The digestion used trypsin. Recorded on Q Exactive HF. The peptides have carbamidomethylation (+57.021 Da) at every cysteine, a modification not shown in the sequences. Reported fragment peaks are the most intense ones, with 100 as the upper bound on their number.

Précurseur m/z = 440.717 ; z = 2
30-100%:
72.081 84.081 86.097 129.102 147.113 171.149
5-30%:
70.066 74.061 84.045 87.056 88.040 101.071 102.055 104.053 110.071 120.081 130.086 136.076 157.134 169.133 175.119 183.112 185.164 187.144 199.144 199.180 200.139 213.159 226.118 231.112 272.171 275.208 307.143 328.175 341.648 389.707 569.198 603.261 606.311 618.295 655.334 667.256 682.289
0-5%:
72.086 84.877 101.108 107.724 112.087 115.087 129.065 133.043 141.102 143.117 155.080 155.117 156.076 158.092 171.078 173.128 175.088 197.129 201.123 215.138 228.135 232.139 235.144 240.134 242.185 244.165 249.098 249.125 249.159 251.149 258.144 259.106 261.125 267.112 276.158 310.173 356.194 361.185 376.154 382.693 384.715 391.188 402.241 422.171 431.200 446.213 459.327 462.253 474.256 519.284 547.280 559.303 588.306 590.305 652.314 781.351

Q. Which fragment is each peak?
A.
ion	m/z
Imm-V	72.08
Imm-K-17	84.08
Imm-L/I	86.10
Imm-D	88.04
Imm-K	101.11
Imm-M	104.05
y1-18	129.10
y1-17	130.09
Imm-C(cam)	133.04
y1	147.11
a2	171.15
b2	199.14
y2	307.14
y5^2	341.65
IM(+15.99)D internal	376.15
y3	422.17
y4	569.20
y5-64	618.30
y5	682.29
y6	781.35

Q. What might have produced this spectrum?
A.
1. VVIM(+15.99)DCK	99%

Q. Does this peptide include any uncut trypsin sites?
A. None present.

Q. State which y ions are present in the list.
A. y1, y2, y3, y4, y5 and y6.